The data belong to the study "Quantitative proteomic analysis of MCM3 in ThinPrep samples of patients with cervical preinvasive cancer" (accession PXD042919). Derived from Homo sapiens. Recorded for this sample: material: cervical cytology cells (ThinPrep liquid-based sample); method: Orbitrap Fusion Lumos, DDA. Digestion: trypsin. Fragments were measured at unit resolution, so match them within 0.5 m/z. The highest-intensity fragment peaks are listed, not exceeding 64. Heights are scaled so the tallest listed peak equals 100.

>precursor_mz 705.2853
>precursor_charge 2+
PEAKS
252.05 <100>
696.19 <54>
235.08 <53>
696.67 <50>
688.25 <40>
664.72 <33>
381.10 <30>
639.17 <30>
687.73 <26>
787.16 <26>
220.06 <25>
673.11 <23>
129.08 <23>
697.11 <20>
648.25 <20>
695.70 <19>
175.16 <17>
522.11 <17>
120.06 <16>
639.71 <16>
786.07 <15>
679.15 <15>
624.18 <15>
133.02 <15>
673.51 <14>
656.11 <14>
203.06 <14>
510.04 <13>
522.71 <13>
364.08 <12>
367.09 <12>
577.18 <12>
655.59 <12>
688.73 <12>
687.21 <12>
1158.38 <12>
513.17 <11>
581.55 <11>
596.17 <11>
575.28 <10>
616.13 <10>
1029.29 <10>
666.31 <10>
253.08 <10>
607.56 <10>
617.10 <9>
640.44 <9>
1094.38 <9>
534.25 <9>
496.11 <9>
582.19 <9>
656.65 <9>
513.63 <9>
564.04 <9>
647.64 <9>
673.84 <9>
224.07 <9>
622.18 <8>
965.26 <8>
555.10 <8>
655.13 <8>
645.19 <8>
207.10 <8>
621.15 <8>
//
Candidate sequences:
1. NHEEEM(ox)KEFSN (0.99)
PTMs: oxidation on M6
Elemental formula: C57H84N16O24S
Monoisotopic mass: 1408.5565 Da
Cleavages seen: 10 of 10
Taxon: Homo sapiens
Peptide ends: one end was not made by the enzyme
Order taken from the database: none
Assigned peaks:
y1 +N 133.02
y2 +S 220.06
y3 +F 367.09
y4 +E 496.11
y5 +K 624.18
y8 +EEM(ox) 1029.29
y9 +E 1158.38
y10²⁺ +H 648.25
b2 +NH 252.05
b3 +E 381.10
b4 +E 510.04
b5 +E 639.17
b6 +M(ox) 786.07
y2-NH3 203.06
b2-NH3 235.08
b3-NH3 364.08
b5-H2O 621.15
b5-NH3 622.18
a2 224.07
precursor-H2O²⁺ 696.19
immonium F 120.06